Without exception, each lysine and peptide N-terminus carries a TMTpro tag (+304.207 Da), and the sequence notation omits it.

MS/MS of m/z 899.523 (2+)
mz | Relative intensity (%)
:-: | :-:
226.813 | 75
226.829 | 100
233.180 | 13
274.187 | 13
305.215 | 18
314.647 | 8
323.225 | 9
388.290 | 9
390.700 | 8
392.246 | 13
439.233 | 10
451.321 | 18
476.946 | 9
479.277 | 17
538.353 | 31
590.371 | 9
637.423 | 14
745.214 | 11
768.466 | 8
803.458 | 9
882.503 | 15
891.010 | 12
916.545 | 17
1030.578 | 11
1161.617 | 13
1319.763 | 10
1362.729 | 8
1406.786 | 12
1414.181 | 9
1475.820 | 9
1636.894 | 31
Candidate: SSPGGLLNMVSK
P(correct): 0.99
Molecular formula: C66[13C]14H138N16[15N]4O23S
Ions assigned:
538.353 → y2
451.321 → y1
305.215 → whole tag
479.277 → b2
916.545 → b7
882.503 → y5
637.423 → y3
1161.617 → b9
392.246 → b1
891.010 → precursor-NH3^2+
1406.786 → y11
1030.578 → b8
1319.763 → y10
803.458 → b6
768.466 → y4

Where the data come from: Protein cleavage by trypsin. Instrument: Orbitrap Fusion Lumos.